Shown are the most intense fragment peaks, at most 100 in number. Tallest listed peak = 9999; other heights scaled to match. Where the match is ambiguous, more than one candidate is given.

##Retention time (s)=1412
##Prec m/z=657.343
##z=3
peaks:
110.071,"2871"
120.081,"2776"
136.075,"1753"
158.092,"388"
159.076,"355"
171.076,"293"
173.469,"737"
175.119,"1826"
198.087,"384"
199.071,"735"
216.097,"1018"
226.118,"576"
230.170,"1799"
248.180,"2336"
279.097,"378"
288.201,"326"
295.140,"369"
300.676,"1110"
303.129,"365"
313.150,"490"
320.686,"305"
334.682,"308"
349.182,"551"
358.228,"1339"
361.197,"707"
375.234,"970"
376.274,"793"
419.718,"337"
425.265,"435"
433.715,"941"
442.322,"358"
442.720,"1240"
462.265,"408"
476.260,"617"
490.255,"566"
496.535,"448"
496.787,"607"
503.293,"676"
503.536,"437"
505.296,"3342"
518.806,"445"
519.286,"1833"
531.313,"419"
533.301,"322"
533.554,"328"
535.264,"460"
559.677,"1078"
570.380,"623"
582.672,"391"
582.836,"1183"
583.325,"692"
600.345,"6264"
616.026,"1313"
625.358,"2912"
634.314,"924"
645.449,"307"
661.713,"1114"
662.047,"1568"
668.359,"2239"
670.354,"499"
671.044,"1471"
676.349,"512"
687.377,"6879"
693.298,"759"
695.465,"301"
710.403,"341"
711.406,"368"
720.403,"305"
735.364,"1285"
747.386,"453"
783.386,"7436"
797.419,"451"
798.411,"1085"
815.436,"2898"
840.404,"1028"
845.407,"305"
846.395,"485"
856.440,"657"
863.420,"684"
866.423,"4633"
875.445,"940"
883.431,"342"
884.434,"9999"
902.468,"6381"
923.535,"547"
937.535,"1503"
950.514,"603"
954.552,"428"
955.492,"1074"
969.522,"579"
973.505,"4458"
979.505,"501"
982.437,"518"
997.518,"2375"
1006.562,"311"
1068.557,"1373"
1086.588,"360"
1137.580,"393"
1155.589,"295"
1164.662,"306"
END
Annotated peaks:
884.434,b5
783.386,b4
687.377,y6
902.468,y8
600.345,y5
866.423,b5-H2O
973.505,y9
505.296,b2
815.436,y7
120.081,imm. F
997.518,b6
668.359,b3
175.119,y1
230.170,whole tag
136.075,imm. Y
1068.557,b7
358.228,b1
300.676,y5^2
798.411,y7-NH3
955.492,y9-H2O
216.097,int SQ
375.234,y3
503.293,y4
856.440,a5
969.522,a6
226.118,int PQ
979.505,b6-H2O
670.354,y6-NH3
313.150,int QSP
797.419,y7-H2O
1137.580,b8-H2O
158.092,y1-NH3
198.087,int SQ-H2O
279.097,int YD
295.140,int QSP-H2O
303.129,int SQS
1086.588,y10
159.076,int AS
288.201,y2
1155.589,b8
Rank 1: [TMT6plex]-QFYDTLASQSPQSIR (99%)
Modified residues: a TMT 6/10/11-plex tag on the N-terminus; Formula: C84[13C]4H137N22[15N]O28; Matched intensity: 64%; Bonds covered: 14 of 14; Protein match: Putative phosphatidylinositol transporter protein (CTHT_0017550, G0S2K5); Organism: Chaetomium thermophilum; Measured neutral mass: 1969.007 Da; Stretches of unproven order: none

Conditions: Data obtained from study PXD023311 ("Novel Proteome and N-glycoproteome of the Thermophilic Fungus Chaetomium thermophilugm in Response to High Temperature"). The sample comes from Thermochaetoides thermophila. The digest was prepared with trypsin. Instrument and fragmentation method: Q Exactive Plus, HCD.